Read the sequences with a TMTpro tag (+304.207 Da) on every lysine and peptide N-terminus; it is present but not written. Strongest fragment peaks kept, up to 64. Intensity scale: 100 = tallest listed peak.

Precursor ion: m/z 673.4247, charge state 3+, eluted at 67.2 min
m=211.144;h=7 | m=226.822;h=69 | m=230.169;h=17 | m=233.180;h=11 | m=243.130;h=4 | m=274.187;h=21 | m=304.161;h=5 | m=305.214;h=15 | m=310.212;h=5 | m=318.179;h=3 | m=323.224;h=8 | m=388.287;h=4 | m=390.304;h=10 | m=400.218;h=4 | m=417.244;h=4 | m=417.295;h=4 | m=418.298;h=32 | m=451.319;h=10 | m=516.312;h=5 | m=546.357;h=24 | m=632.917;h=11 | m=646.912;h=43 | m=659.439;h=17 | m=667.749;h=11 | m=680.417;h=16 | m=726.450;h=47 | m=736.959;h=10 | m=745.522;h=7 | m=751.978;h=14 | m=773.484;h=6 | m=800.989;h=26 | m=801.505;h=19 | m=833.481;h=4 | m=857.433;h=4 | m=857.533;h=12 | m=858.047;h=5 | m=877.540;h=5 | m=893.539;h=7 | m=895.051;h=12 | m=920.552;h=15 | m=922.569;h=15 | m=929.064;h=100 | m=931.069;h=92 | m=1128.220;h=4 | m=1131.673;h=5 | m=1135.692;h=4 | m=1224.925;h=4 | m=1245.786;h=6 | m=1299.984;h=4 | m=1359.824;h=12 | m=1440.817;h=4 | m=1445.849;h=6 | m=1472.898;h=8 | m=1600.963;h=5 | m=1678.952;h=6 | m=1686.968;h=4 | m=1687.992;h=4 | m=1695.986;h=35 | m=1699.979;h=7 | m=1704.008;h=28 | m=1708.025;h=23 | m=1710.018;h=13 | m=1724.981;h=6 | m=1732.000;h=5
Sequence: LQINSKPIVIER [secure, 99%]
Mods: only the fixed ones
Calculated mass: 2017.2545 Da
Explained intensity: 38%
Bond coverage: 9 of 11
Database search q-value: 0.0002
Taxon: Bdellovibrio bacteriovorus
Neutral mass: 2017.252 Da
Marked peaks:
m=211.144;h=7 (n/a) | m=226.822;h=69 (n/a) | m=230.169;h=17 (n/a) | m=233.180;h=11 (n/a) | m=243.130;h=4 (n/a) | m=274.187;h=21 (n/a) | m=304.161;h=5 (y2+) | m=305.214;h=15 (whole tag) | m=310.212;h=5 (int(PIV)) | m=318.179;h=3 (n/a) | m=323.224;h=8 (n/a) | m=388.287;h=4 (n/a) | m=390.304;h=10 (a1+) | m=400.218;h=4 (y3-NH3+) | m=417.244;h=4 (y3+) | m=417.295;h=4 (n/a) | m=418.298;h=32 (b1+) | m=451.319;h=10 (n/a) | m=516.312;h=5 (y4+) | m=546.357;h=24 (b2+) | m=632.917;h=11 (n/a) | m=646.912;h=43 (b6++) | m=659.439;h=17 (b3+) | m=667.749;h=11 (parent-NH3+++) | m=680.417;h=16 (y9++) | m=726.450;h=47 (y6+) | m=736.959;h=10 (y10++) | m=745.522;h=7 (n/a) | m=751.978;h=14 (b8++) | m=773.484;h=6 (b4+) | m=800.989;h=26 (y11++) | m=801.505;h=19 (b9++) | m=833.481;h=4 (n/a) | m=857.433;h=4 (n/a) | m=857.533;h=12 (n/a) | m=858.047;h=5 (b10++) | m=877.540;h=5 (n/a) | m=893.539;h=7 (n/a) | m=895.051;h=12 (n/a) | m=920.552;h=15 (n/a) | m=922.569;h=15 (b11++) | m=929.064;h=100 (n/a) | m=931.069;h=92 (n/a) | m=1128.220;h=4 (n/a) | m=1131.673;h=5 (n/a) | m=1135.692;h=4 (n/a) | m=1224.925;h=4 (n/a) | m=1245.786;h=6 (y8+) | m=1299.984;h=4 (n/a) | m=1359.824;h=12 (y9+) | m=1440.817;h=4 (n/a) | m=1445.849;h=6 (n/a) | m=1472.898;h=8 (y10+) | m=1600.963;h=5 (y11+) | m=1678.952;h=6 (n/a) | m=1686.968;h=4 (n/a) | m=1687.992;h=4 (n/a) | m=1695.986;h=35 (n/a) | m=1699.979;h=7 (n/a) | m=1704.008;h=28 (n/a) | m=1708.025;h=23 (n/a) | m=1710.018;h=13 (n/a) | m=1724.981;h=6 (n/a) | m=1732.000;h=5 (n/a)

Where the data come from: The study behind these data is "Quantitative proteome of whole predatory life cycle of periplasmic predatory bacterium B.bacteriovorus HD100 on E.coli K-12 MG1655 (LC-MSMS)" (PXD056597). Organism(s): Bdellovibrio bacteriovorus HD100. The digesting enzyme was trypsin. For these measurements the instrument was Orbitrap Fusion Lumos.